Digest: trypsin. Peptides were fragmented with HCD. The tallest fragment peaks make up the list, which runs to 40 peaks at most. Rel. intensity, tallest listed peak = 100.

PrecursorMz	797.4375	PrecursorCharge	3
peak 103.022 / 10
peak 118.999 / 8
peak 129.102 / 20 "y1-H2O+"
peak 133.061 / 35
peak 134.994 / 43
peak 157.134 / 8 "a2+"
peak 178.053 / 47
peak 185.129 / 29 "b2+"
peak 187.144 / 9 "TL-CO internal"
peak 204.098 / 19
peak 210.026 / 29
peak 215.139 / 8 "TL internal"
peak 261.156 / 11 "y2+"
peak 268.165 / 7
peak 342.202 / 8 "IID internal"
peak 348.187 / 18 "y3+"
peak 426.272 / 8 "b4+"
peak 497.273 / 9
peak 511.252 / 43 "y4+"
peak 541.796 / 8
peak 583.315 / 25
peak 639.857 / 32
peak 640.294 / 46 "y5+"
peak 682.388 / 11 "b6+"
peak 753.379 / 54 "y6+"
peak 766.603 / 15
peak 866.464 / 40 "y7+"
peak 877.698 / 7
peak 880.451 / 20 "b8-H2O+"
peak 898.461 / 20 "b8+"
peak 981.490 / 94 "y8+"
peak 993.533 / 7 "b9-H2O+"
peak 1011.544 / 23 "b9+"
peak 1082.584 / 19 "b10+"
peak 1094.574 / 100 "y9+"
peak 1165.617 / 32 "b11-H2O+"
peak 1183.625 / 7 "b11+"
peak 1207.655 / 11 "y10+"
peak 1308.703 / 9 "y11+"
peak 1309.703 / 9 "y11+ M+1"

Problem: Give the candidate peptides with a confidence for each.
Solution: ALLQQQDTLATIIDILEYSNK (prob. 99%)

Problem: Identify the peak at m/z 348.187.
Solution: That peak, m/z 348.187, is y3+: the last 3 residues (SNK), charge 1+.